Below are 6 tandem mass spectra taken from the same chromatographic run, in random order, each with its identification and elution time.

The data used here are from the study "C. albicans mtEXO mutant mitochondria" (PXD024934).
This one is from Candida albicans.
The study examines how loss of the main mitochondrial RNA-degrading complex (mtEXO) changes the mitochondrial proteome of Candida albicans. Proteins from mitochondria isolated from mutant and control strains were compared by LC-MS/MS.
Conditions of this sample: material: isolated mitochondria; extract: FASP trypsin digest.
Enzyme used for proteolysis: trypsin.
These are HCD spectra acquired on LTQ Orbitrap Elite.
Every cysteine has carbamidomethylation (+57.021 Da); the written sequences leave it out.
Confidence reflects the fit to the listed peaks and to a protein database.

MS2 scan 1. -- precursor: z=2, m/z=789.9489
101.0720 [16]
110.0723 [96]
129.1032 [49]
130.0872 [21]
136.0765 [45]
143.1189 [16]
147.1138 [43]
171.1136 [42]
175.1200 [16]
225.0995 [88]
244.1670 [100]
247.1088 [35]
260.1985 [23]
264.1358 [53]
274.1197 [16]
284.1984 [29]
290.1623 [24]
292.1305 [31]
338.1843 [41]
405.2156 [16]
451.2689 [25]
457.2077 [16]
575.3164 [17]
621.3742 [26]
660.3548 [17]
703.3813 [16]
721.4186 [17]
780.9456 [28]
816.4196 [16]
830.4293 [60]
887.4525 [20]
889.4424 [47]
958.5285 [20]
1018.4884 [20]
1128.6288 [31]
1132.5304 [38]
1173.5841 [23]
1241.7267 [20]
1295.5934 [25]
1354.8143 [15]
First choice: HSLLGLKPDSEAALK
Probability correct: 99%
Fragment annotation:
101.0720 [16] (?)
110.0723 [96] (H immonium)
129.1032 [49] (y1-H2O)
130.0872 [21] (y1-NH3)
136.0765 [45] (?)
143.1189 [16] (?)
147.1138 [43] (y1)
171.1136 [42] (?)
175.1200 [16] (?)
225.0995 [88] (b2)
244.1670 [100] (?)
247.1088 [35] (?)
260.1985 [23] (y2)
264.1358 [53] (?)
274.1197 [16] (?)
284.1984 [29] (?)
290.1623 [24] (?)
292.1305 [31] (?)
338.1843 [41] (b3)
405.2156 [16] (?)
451.2689 [25] (b4)
457.2077 [16] (?)
575.3164 [17] (?)
621.3742 [26] (b6)
660.3548 [17] (b13 2+)
703.3813 [16] (?)
721.4186 [17] (y14 2+)
780.9456 [28] (prec-H2O 2+)
816.4196 [16] (?)
830.4293 [60] (y8)
887.4525 [20] (?)
889.4424 [47] (?)
958.5285 [20] (y9)
1018.4884 [20] (?)
1128.6288 [31] (y11)
1132.5304 [38] (?)
1173.5841 [23] (?)
1241.7267 [20] (y12)
1295.5934 [25] (?)
1354.8143 [15] (?)
Likely interfering peptide: VALYNEGEQGETIR/2 at m/z 789.90, with b2 171.1136, y1 175.1200, b3 284.1984, y5 575.3164, y6 703.3813, y8 889.4424, y9 1018.4884, y10 1132.5304, y11 1295.5934
Retention time: 58.2 min

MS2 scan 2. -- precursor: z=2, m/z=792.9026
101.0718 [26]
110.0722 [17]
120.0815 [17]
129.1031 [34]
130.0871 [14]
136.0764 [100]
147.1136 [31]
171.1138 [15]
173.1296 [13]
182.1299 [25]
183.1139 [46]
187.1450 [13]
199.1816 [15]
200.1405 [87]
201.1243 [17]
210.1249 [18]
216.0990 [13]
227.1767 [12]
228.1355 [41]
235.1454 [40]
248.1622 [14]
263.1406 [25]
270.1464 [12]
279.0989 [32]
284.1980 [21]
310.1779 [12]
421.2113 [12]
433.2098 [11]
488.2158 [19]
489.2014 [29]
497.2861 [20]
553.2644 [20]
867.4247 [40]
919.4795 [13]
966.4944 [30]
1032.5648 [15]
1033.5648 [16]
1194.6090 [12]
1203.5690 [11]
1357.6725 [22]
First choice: QVYDIVSQVDQYK
Probability correct: 99%
Fragment annotation:
101.0718 [26] (a1)
110.0722 [17] (?)
120.0815 [17] (?)
129.1031 [34] (y1-H2O)
130.0871 [14] (y1-NH3)
136.0764 [100] (Y immonium)
147.1136 [31] (y1)
171.1138 [15] (?)
173.1296 [13] (?)
182.1299 [25] (?)
183.1139 [46] (?)
187.1450 [13] (?)
199.1816 [15] (?)
200.1405 [87] (a2)
201.1243 [17] (?)
210.1249 [18] (b2-H2O)
216.0990 [13] (internal SQ)
227.1767 [12] (?)
228.1355 [41] (b2)
235.1454 [40] (internal VY-CO)
248.1622 [14] (?)
263.1406 [25] (internal VY)
270.1464 [12] (?)
279.0989 [32] (internal YD)
284.1980 [21] (?)
310.1779 [12] (y2)
421.2113 [12] (y3-NH3)
433.2098 [11] (?)
488.2158 [19] (b4-H2O)
489.2014 [29] (b4-NH3)
497.2861 [20] (?)
553.2644 [20] (y4)
867.4247 [40] (y7)
919.4795 [13] (?)
966.4944 [30] (y8)
1032.5648 [15] (?)
1033.5648 [16] (?)
1194.6090 [12] (y10)
1203.5690 [11] (?)
1357.6725 [22] (y11)
Retention time: 99.2 min

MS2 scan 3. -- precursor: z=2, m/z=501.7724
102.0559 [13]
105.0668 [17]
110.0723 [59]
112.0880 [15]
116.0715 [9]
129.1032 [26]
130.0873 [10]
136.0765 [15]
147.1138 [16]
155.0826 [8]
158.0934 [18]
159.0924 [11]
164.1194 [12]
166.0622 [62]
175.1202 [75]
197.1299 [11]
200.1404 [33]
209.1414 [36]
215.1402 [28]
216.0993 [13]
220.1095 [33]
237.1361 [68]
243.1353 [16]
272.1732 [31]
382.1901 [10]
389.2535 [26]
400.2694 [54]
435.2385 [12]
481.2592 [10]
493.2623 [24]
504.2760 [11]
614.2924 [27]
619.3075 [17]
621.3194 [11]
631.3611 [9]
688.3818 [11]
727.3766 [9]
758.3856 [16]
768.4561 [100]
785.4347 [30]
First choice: NIRDDLTR
Probability correct: 99%
Fragment annotation:
102.0559 [13] (?)
105.0668 [17] (?)
110.0723 [59] (?)
112.0880 [15] (R-NH3 immonium)
116.0715 [9] (?)
129.1032 [26] (?)
130.0873 [10] (?)
136.0765 [15] (?)
147.1138 [16] (?)
155.0826 [8] (?)
158.0934 [18] (y1-NH3)
159.0924 [11] (?)
164.1194 [12] (?)
166.0622 [62] (?)
175.1202 [75] (y1)
197.1299 [11] (?)
200.1404 [33] (a2)
209.1414 [36] (?)
215.1402 [28] (?)
216.0993 [13] (?)
220.1095 [33] (?)
237.1361 [68] (?)
243.1353 [16] (?)
272.1732 [31] (?)
382.1901 [10] (?)
389.2535 [26] (y3)
400.2694 [54] (?)
435.2385 [12] (?)
481.2592 [10] (b4-H2O)
493.2623 [24] (prec-NH3 2+)
504.2760 [11] (y4)
614.2924 [27] (b5)
619.3075 [17] (y5)
621.3194 [11] (?)
631.3611 [9] (?)
688.3818 [11] (?)
727.3766 [9] (b6)
758.3856 [16] (y6-NH3)
768.4561 [100] (?)
785.4347 [30] (?)
Retention time: 33.3 min

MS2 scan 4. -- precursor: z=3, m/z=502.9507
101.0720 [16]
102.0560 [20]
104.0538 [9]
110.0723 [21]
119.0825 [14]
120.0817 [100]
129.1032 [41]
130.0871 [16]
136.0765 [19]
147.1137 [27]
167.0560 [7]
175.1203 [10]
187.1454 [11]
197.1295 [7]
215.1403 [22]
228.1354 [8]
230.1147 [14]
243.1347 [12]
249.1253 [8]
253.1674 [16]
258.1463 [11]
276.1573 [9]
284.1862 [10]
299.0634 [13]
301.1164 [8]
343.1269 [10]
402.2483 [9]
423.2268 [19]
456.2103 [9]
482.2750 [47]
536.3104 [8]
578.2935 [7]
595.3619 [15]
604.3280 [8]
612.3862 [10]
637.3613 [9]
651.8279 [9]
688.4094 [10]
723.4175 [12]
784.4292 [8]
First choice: LRPDLQFTIFEK
Probability correct: 99%
Fragment annotation:
101.0720 [16] (Q immonium)
102.0560 [20] (E immonium)
104.0538 [9] (?)
110.0723 [21] (?)
119.0825 [14] (?)
120.0817 [100] (F immonium)
129.1032 [41] (y1-H2O)
130.0871 [16] (y1-NH3)
136.0765 [19] (?)
147.1137 [27] (y1)
167.0560 [7] (?)
175.1203 [10] (b3-H2O 2+)
187.1454 [11] (internal TI-CO)
197.1295 [7] (internal TI-H2O)
215.1403 [22] (internal TI)
228.1354 [8] (?)
230.1147 [14] (?)
243.1347 [12] (?)
249.1253 [8] (internal FT)
253.1674 [16] (b2-NH3)
258.1463 [11] (y2-H2O)
276.1573 [9] (y2)
284.1862 [10] (?)
299.0634 [13] (?)
301.1164 [8] (?)
343.1269 [10] (?)
402.2483 [9] (?)
423.2268 [19] (y3)
456.2103 [9] (?)
482.2750 [47] (b4)
536.3104 [8] (y4)
578.2935 [7] (?)
595.3619 [15] (b5)
604.3280 [8] (?)
612.3862 [10] (?)
637.3613 [9] (y5)
651.8279 [9] (?)
688.4094 [10] (?)
723.4175 [12] (b6)
784.4292 [8] (y6)
Retention time: 110.5 min

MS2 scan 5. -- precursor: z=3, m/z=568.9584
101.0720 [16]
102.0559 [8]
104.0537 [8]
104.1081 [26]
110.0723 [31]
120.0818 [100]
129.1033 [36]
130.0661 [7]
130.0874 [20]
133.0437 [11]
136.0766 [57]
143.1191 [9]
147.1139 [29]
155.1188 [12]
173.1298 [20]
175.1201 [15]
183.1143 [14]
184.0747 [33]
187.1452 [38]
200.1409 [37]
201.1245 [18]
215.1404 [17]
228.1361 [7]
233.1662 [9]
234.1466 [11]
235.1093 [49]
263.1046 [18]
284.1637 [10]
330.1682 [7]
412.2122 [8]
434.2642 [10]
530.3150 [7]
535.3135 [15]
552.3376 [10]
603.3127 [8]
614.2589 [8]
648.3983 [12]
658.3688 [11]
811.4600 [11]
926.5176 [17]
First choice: DFLSGTCLYLTSLSK
Probability correct: 99%
Fragment annotation:
101.0720 [16] (?)
102.0559 [8] (?)
104.0537 [8] (?)
104.1081 [26] (?)
110.0723 [31] (?)
120.0818 [100] (F immonium)
129.1033 [36] (y1-H2O)
130.0661 [7] (?)
130.0874 [20] (y1-NH3)
133.0437 [11] (C(cam) immonium)
136.0766 [57] (Y immonium)
143.1191 [9] (?)
147.1139 [29] (y1)
155.1188 [12] (?)
173.1298 [20] (internal LS-CO)
175.1201 [15] (?)
183.1143 [14] (internal LS-H2O)
184.0747 [33] (?)
187.1452 [38] (internal LT-CO)
200.1409 [37] (?)
201.1245 [18] (internal LS)
215.1404 [17] (internal LT)
228.1361 [7] (?)
233.1662 [9] (?)
234.1466 [11] (y2)
235.1093 [49] (a2)
263.1046 [18] (b2)
284.1637 [10] (?)
330.1682 [7] (?)
412.2122 [8] (?)
434.2642 [10] (y4)
530.3150 [7] (?)
535.3135 [15] (y5)
552.3376 [10] (?)
603.3127 [8] (?)
614.2589 [8] (?)
648.3983 [12] (y6)
658.3688 [11] (?)
811.4600 [11] (y7)
926.5176 [17] (?)
Retention time: 145.3 min

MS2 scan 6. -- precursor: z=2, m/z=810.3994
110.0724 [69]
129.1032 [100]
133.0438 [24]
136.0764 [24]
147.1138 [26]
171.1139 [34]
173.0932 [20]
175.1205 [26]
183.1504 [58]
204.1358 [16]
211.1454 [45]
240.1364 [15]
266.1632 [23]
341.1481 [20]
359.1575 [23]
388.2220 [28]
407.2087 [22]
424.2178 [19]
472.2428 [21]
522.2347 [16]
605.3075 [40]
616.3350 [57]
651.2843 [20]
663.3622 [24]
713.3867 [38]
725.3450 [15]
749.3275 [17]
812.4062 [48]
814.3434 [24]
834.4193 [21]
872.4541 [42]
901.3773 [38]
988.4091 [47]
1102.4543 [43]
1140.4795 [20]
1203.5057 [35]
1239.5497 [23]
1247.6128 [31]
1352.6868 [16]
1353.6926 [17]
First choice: VAPIVNNYSNCPSGK
Probability correct: 99%
Fragment annotation:
110.0724 [69] (?)
129.1032 [100] (y1-H2O)
133.0438 [24] (C(cam) immonium)
136.0764 [24] (Y immonium)
147.1138 [26] (y1)
171.1139 [34] (b2)
173.0932 [20] (?)
175.1205 [26] (?)
183.1504 [58] (?)
204.1358 [16] (y2)
211.1454 [45] (?)
240.1364 [15] (?)
266.1632 [23] (?)
341.1481 [20] (?)
359.1575 [23] (?)
388.2220 [28] (y4)
407.2087 [22] (?)
424.2178 [19] (?)
472.2428 [21] (?)
522.2347 [16] (?)
605.3075 [40] (?)
616.3350 [57] (?)
651.2843 [20] (?)
663.3622 [24] (?)
713.3867 [38] (?)
725.3450 [15] (y13 2+)
749.3275 [17] (y7)
812.4062 [48] (?)
814.3434 [24] (?)
834.4193 [21] (?)
872.4541 [42] (?)
901.3773 [38] (?)
988.4091 [47] (?)
1102.4543 [43] (?)
1140.4795 [20] (y10)
1203.5057 [35] (?)
1239.5497 [23] (y11)
1247.6128 [31] (?)
1352.6868 [16] (?)
1353.6926 [17] (?)
Retention time: 46.0 min